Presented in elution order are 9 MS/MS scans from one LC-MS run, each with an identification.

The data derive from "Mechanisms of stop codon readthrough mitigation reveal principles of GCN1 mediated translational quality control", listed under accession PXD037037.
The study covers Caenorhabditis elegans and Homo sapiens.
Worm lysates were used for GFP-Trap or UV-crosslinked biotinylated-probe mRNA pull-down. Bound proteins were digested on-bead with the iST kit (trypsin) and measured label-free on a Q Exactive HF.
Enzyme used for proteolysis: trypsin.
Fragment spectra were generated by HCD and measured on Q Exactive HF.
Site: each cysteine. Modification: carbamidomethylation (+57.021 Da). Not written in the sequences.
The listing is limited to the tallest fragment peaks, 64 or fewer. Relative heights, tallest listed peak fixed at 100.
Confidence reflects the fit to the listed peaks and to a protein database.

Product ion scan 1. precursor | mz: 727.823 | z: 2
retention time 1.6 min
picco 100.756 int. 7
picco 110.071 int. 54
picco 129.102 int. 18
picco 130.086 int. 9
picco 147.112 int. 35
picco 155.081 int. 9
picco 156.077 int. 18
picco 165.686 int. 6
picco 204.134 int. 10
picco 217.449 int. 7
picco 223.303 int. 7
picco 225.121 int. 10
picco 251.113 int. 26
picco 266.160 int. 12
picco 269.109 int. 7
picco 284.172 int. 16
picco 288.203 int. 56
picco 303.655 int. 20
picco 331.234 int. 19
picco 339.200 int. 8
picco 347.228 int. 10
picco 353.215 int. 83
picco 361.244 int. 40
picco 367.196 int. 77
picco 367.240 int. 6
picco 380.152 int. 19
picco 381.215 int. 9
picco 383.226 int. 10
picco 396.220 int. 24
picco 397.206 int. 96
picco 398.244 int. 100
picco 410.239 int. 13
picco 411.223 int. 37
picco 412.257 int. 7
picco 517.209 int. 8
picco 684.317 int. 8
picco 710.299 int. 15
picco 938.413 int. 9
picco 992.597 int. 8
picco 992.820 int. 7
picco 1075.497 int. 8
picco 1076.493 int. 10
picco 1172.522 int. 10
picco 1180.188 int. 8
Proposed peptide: [+42.0106]-AHEHGHEHGHHK
Probability: 90%
PTMs: acetylation on the N-terminus; Intensity explained: 22%
Fragment ions: 110.071 (imm H), 129.102 (y1-H2O), 130.086 (y1-NH3), 147.112 (y1), 251.113 (b2), 266.160 (y2-H2O), 284.172 (y2), 380.152 (b3), 517.209 (b4), 1075.497 (y9), 1076.493 (y9 M+1)

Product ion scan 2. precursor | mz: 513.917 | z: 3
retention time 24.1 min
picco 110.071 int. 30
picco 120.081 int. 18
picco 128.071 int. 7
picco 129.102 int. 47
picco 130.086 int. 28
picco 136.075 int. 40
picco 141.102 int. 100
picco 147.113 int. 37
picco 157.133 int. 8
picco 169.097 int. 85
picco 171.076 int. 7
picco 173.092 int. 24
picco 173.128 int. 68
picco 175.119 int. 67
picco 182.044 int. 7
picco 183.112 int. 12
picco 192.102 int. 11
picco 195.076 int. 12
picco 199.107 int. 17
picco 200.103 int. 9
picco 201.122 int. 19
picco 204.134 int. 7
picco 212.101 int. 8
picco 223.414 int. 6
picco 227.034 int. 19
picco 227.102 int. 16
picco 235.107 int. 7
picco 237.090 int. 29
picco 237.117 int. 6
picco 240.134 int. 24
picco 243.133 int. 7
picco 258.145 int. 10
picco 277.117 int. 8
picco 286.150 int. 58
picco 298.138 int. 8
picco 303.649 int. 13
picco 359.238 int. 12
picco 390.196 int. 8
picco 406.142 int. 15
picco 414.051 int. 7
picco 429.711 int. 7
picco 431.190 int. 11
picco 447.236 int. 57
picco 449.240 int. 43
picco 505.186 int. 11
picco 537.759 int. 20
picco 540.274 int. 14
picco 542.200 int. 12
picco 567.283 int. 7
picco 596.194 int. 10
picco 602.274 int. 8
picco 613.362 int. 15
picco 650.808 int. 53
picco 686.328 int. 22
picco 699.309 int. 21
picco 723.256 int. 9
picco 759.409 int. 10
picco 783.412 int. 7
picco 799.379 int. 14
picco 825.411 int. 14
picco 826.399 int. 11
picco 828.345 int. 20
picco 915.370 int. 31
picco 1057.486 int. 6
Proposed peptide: APAPEAEDEEVARR
Probability: 90%
PTMs: none; Intensity explained: 29%
Fragment ions: 141.102 (a2), 169.097 (b2), 175.119 (y1), 240.134 (b3), 298.138 (int APE), 537.759 (y9²⁺), 650.808 (y11²⁺), 686.328 (y12²⁺), 759.409 (y6), 1057.486 (y9-NH3)

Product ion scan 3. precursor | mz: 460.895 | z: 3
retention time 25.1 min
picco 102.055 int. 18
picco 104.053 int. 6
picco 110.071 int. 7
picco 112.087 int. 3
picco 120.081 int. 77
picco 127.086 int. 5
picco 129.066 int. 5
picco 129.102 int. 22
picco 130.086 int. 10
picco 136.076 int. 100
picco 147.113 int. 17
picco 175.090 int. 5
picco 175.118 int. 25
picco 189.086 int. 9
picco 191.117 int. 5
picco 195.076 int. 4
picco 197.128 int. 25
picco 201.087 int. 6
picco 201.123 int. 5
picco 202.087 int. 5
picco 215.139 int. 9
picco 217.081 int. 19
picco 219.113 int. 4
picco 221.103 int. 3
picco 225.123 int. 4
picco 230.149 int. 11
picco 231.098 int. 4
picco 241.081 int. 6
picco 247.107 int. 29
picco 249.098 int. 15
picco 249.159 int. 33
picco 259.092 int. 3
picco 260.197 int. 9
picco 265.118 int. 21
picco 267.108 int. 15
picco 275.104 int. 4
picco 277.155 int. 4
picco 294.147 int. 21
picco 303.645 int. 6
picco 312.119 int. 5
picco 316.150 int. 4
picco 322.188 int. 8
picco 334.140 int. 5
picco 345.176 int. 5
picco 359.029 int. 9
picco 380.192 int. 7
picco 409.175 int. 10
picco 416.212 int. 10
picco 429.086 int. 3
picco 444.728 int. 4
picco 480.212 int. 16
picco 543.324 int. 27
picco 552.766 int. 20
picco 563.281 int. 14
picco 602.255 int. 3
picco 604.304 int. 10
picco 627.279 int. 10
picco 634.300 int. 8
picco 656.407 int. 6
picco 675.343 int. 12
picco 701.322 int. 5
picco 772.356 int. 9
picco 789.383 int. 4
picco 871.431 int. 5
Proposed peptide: LYSEVAEERER
Probability: 99%
PTMs: none; Intensity explained: 30%
Fragment ions: 102.055 (imm E), 112.087 (imm R-NH3), 136.076 (imm Y), 175.118 (y1), 249.159 (a2), 277.155 (b2), 316.150 (int SEV), 444.728 (y7²⁺), 552.766 (y9²⁺), 634.300 (y10²⁺), 701.322 (y5-NH3), 772.356 (y6-NH3), 789.383 (y6), 871.431 (y7-NH3)

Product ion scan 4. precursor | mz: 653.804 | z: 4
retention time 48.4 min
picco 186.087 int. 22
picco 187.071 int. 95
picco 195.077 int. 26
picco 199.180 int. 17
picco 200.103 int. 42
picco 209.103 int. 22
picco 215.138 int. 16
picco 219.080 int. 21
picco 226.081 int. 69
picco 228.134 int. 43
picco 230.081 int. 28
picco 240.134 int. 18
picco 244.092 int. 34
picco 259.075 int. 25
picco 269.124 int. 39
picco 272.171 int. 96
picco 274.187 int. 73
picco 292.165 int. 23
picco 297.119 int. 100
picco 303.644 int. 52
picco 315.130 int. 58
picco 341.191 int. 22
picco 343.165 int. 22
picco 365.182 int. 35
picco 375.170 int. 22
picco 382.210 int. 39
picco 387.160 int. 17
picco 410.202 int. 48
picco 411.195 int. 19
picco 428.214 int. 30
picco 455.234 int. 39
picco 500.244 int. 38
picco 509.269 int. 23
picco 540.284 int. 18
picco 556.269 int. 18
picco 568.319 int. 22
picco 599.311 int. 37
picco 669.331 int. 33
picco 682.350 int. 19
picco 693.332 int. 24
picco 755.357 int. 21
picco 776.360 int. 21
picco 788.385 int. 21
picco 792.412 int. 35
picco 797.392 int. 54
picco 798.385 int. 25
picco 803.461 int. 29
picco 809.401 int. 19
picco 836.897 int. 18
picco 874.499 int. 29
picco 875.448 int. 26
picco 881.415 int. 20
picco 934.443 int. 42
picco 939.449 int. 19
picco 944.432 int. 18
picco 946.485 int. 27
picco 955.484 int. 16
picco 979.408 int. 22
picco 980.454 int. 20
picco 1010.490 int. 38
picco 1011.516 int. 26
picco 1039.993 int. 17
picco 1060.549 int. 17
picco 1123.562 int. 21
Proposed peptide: DAVGQPPRETDFM[+15.9949]AFHQEHEVR
Probability: 90%
PTMs: oxidation on M13; Intensity explained: 18%
Fragment ions: 187.071 (b2), 274.187 (y2), 343.165 (b4), 540.284 (y4), 669.331 (y5), 776.360 (y19³⁺), 797.392 (y6), 934.443 (y7)

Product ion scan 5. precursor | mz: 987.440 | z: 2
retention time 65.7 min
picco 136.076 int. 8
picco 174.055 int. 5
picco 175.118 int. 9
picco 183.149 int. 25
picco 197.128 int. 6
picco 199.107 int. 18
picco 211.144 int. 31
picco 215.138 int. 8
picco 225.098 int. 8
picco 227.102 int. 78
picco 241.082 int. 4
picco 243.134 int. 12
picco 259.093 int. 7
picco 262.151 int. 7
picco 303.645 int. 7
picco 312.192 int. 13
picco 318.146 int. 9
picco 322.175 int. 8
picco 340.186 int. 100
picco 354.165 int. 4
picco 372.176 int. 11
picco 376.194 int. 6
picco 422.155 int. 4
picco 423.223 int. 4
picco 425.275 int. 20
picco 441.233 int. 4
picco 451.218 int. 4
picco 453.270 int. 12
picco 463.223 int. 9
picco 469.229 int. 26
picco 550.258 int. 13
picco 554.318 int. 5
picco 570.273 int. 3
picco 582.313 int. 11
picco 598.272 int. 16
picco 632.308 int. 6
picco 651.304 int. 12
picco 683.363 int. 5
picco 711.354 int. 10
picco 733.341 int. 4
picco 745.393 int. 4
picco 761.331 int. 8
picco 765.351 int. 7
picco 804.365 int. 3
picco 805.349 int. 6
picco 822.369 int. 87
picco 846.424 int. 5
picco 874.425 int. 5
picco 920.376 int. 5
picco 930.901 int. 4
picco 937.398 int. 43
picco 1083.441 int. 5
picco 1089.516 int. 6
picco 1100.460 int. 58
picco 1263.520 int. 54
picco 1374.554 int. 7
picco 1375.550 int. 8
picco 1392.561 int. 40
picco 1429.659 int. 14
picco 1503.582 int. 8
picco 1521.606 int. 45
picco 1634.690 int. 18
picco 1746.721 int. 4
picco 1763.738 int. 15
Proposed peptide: LPEIEEYYDGNTSSNSR
Probability: 99%
PTMs: none; Intensity explained: 91%
Fragment ions: 136.076 (imm Y), 175.118 (y1), 183.149 (a2), 199.107 (int PE-CO), 211.144 (b2), 215.138 (int EI-CO), 227.102 (int PE), 241.082 (int EE-H2O), 243.134 (int EI), 259.093 (int EE), 262.151 (y2), 312.192 (a3), 322.175 (b3-H2O), 340.186 (b3), 354.165 (int EIE-H2O), 372.176 (int EIE), 376.194 (y3), 422.155 (int EEY), 425.275 (a4), 453.270 (b4), 463.223 (y4), 469.229 (int PEIE), 550.258 (y5), 554.318 (a5), 582.313 (b5), 598.272 (int PEIEE), 651.304 (y6), 683.363 (a6), 711.354 (b6), 761.331 (int PEIEEY), 765.351 (y7), 804.365 (y8-H2O), 805.349 (y8-NH3), 822.369 (y8), 846.424 (a7), 874.425 (b7), 920.376 (y9-NH3), 930.901 (y16²⁺), 937.398 (y9), 1083.441 (y10-NH3), 1100.460 (y10), 1263.520 (y11), 1374.554 (y12-H2O), 1375.550 (y12-NH3), 1392.561 (y12), 1521.606 (y13), 1634.690 (y14), 1746.721 (y15-NH3), 1763.738 (y15)

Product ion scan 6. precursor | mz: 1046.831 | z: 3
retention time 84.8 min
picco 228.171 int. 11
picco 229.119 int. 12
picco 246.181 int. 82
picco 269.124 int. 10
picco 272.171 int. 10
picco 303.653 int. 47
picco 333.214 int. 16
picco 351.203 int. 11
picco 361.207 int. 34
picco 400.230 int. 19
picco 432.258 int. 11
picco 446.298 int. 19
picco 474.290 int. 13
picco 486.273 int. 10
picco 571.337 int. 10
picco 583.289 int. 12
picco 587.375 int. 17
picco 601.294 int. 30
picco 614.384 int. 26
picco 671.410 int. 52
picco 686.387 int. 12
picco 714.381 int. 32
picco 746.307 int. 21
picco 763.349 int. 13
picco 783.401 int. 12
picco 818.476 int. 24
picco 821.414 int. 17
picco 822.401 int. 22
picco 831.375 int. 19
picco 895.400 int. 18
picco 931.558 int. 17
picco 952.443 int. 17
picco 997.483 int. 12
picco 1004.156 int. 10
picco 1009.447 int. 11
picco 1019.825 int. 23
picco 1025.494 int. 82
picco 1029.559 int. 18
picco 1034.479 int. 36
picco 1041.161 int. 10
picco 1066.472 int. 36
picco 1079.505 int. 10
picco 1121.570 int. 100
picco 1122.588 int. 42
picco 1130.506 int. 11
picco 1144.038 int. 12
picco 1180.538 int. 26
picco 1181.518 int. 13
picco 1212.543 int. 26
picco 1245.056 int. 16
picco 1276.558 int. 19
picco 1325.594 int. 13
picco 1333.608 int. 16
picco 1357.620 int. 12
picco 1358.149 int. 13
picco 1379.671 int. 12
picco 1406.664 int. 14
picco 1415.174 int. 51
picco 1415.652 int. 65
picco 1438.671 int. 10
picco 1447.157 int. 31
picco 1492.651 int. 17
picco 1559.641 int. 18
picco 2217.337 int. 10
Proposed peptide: EREMAEIRDQM[+15.9949]QQQLNDYEQLLDVK
Probability: 90%
PTMs: oxidation on M11; Intensity explained: 28%
Fragment ions: 228.171 (y2-H2O), 246.181 (y2), 269.124 (b2-NH3), 361.207 (y3), 474.290 (y4), 587.375 (y5), 746.307 (b6), 831.375 (b13²⁺), 895.400 (b14²⁺), 997.483 (b8-H2O), 1025.494 (precursor-CH4SO³⁺), 1041.161 (precursor-NH3³⁺), 1066.472 (b17²⁺), 1276.558 (b20²⁺), 1447.157 (b23²⁺)

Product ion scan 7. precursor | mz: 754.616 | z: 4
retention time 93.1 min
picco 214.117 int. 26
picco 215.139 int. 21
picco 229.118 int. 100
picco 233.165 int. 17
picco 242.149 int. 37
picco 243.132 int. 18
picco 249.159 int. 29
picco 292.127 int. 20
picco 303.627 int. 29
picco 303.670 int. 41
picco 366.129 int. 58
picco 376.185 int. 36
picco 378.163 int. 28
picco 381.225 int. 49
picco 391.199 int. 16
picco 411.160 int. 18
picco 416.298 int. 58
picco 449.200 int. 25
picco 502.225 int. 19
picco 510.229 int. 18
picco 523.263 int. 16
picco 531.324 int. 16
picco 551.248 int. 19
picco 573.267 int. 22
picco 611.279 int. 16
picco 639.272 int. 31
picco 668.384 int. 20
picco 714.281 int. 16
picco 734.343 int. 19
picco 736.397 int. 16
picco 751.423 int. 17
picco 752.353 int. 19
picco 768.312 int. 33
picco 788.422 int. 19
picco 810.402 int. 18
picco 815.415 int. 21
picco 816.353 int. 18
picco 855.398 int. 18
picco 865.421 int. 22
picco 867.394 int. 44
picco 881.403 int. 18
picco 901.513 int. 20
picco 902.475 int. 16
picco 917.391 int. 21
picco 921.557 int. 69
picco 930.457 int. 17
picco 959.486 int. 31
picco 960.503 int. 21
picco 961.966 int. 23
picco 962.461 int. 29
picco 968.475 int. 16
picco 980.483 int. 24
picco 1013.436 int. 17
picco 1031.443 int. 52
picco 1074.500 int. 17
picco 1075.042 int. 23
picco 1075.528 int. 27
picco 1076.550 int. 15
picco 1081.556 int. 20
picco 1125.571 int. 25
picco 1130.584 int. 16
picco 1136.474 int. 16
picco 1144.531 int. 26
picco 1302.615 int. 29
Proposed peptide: VEESGEHVILGTGELYLDCVM[+15.9949]HDLRK
Probability: 90%
PTMs: oxidation on M21; Intensity explained: 30%
Fragment ions: 229.118 (b2), 411.160 (int SGEH), 416.298 (y3), 531.324 (y4), 668.384 (y5), 751.423 (y6-CH4SO), 768.312 (b7), 815.415 (y6), 867.394 (b8), 961.966 (y16²⁺), 962.461 (b9-H2O), 980.483 (b9), 1074.500 (y8), 1075.042 (y18²⁺), 1075.528 (b10-H2O), 1302.615 (y10)

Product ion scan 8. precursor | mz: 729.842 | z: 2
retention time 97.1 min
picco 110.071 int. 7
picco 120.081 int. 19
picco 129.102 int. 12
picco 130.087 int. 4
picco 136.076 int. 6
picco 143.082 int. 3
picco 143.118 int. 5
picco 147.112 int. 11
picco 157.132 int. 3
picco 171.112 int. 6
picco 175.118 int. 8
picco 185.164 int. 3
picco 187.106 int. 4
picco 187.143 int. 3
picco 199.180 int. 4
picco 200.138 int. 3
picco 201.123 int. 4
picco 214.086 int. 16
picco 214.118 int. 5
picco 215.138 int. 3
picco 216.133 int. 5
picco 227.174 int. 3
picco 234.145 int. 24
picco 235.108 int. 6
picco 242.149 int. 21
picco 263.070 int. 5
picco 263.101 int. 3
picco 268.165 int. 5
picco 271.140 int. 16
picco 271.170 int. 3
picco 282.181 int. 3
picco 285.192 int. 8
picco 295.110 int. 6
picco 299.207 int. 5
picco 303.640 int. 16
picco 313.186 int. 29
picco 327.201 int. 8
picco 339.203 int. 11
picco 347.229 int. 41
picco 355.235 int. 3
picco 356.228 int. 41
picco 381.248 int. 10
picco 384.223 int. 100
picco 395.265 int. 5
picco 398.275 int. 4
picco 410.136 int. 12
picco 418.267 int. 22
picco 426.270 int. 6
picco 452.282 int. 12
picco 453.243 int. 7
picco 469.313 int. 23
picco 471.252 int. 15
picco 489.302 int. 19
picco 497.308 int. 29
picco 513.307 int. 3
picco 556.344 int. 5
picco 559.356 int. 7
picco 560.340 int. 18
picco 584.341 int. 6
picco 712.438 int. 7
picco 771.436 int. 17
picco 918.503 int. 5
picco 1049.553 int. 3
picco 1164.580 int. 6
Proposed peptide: FM[+15.9949]DMFPDASLIR
Probability: 90%
PTMs: oxidation on M2; Intensity explained: 11%
Fragment ions: 120.081 (imm F), 175.118 (y1), 295.110 (b2), 410.136 (b3), 559.356 (y5), 771.436 (y7), 918.503 (y8), 1049.553 (y9), 1164.580 (y10)

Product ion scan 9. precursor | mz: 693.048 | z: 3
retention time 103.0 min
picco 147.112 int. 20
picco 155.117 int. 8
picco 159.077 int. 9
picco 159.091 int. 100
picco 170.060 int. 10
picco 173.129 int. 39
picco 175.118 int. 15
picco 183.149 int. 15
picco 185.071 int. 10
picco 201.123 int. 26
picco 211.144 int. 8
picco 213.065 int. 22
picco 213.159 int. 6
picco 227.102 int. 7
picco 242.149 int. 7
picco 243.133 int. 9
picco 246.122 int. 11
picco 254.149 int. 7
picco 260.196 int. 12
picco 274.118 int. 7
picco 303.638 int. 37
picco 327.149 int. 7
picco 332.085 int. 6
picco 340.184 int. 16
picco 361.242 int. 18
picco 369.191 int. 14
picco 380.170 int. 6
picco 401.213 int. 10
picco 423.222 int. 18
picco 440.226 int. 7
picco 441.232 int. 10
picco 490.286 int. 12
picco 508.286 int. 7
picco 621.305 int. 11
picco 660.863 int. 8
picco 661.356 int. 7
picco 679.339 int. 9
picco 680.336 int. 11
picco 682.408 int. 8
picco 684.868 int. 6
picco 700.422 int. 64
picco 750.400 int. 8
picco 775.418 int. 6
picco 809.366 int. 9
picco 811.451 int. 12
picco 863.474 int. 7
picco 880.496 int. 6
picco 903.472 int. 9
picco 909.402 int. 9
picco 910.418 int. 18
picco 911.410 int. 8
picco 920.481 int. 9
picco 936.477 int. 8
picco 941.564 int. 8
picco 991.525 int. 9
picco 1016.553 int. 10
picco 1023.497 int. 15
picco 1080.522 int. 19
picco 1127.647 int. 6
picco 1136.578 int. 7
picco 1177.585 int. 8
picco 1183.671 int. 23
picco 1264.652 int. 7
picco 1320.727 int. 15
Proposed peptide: LSWASLVHGGGALQPIETLK
Probability: 90%
PTMs: none; Intensity explained: 56%
Fragment ions: 147.112 (y1), 159.077 (int AS), 159.091 (imm W), 173.129 (a2), 183.149 (int PI-CO), 201.123 (b2), 211.144 (int PI), 213.159 (int LV), 242.149 (int LQ), 243.133 (int IE), 246.122 (int SW-CO), 260.196 (y2), 274.118 (int SW), 340.184 (int PIE), 361.242 (y3), 369.191 (b3-H2O), 440.226 (b4-H2O), 441.232 (int PIET), 490.286 (y4), 660.863 (y13²⁺), 682.408 (y6-H2O), 700.422 (y6), 811.451 (y7-NH3), 941.564 (y8), 1136.578 (b12), 1183.671 (y12), 1320.727 (y13)